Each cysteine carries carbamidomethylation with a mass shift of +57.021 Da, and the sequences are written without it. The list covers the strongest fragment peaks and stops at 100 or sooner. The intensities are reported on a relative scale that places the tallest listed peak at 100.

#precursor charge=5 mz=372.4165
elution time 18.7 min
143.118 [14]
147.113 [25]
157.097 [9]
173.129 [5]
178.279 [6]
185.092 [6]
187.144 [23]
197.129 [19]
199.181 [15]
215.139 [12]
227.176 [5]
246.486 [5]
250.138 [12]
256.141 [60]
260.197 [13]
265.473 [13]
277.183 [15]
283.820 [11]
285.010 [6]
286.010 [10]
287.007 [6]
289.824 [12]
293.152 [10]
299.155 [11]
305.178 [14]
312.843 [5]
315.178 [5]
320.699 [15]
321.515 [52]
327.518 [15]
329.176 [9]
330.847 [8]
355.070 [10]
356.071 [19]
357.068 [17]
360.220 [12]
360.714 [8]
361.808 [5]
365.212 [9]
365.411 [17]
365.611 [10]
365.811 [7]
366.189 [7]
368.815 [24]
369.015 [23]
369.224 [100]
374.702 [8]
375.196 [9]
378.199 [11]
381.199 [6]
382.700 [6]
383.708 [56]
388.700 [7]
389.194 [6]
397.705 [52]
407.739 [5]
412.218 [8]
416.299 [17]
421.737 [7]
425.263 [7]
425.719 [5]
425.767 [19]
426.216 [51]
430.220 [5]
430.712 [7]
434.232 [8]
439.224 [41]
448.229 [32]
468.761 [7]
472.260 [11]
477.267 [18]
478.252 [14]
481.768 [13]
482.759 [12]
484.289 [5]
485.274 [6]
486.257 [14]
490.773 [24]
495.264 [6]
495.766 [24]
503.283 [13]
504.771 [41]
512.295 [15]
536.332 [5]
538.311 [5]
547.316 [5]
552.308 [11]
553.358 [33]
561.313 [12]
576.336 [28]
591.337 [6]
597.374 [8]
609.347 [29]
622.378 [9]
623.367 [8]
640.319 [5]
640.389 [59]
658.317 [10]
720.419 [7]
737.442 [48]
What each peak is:
  147.113 y1
  157.097 int(PS-CO)
  185.092 int(PS)
  187.144 int(TL-CO)
  197.129 int(TL-H2O)
  199.181 int(LL-CO)
  215.139 int(TL)
  227.176 int(LL)
  246.486 y6+++
  250.138 b4++
  260.197 y2
  265.473 b7+++
  277.183 y4++
  299.155 b8+++
  315.178 a3
  320.699 y5++
  329.176 b6++
  360.220 y6-H2O++
  360.714 y6-NH3++
  368.815 prec-H2O^5
  369.015 prec-NH3^5
  369.224 y6++
  381.199 int(SHR)
  388.700 b7-H2O++
  389.194 b7-NH3++
  397.705 b7++
  416.299 y3
  425.767 y7++
  439.224 b8-H2O++
  448.229 b8++
  478.252 int(PSHR)
  495.766 b9-H2O++
  504.771 b9++
  536.332 y4-NH3
  553.358 y4
  561.313 b10++
  591.337 int(PSHRL)
  622.378 y5-H2O
  623.367 y5-NH3
  640.319 b6-NH3
  640.389 y5
  720.419 y6-NH3
  737.442 y6
Likeliest peptide: EGRRASHTLLPSHRLK 0.99
PTMs: none | Calculated monoisotopic mass: 1857.0445 Da | Mass error: +0.8 ppm | Explained intensity: 52% | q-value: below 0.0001 | Precursor neutral mass: 1857.046 Da

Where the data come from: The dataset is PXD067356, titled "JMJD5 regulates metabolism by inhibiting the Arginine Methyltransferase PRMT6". Species listed for the study: Homo sapiens and Mus musculus. The sample: genotype: JMJD5 catalytically dead mutant. Cleavage enzyme: trypsin. These are HCD spectra acquired on Orbitrap Fusion Lumos.